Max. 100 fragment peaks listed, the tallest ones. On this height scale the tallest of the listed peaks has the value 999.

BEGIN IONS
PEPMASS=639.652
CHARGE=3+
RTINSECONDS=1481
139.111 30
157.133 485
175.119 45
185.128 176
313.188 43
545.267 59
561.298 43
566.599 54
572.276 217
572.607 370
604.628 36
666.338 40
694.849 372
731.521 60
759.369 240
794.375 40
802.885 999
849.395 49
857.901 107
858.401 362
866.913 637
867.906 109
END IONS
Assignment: ALQSEGK[GG]NREEEAVSR
ID confidence: 99%
Alternative assignments: none
Modified residues: a diglycine remnant of ubiquitin on K7; Monoisotopic mass: 1915.9348 Da; Matched intensity: 80%; Bond coverage: 8 of 15; Protein: Uncharacterized protein (Gvin4, Q8C9P2); Taxon: Mus musculus; Neutral mass: 1915.934 Da; Stretches of unproven order: A1-L2, N8-E11, E12-S15
Ion assignments: y13(2+) = 802.89 | y14(2+) = 866.91 | a2 = 157.13 | y11(2+) = 694.85 | y14-NH3(2+) = 858.40 | y12(2+) = 759.37 | b2 = 185.13 | y14-H2O(2+) = 857.90 | y9(2+) = 545.27 | y1 = 175.12 | b3 = 313.19 | y5 = 561.30 | y10(2+) = 666.34 | y13-NH3(2+) = 794.38

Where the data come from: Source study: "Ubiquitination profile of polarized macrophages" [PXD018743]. Derived from Mus musculus. Conditions of this sample: material: macrophages; treatment: lipopolysaccharide; extract: K-ε-GG ubiquitin remnant peptide enrichment. The protease here was trypsin. These are HCD spectra acquired on Q Exactive.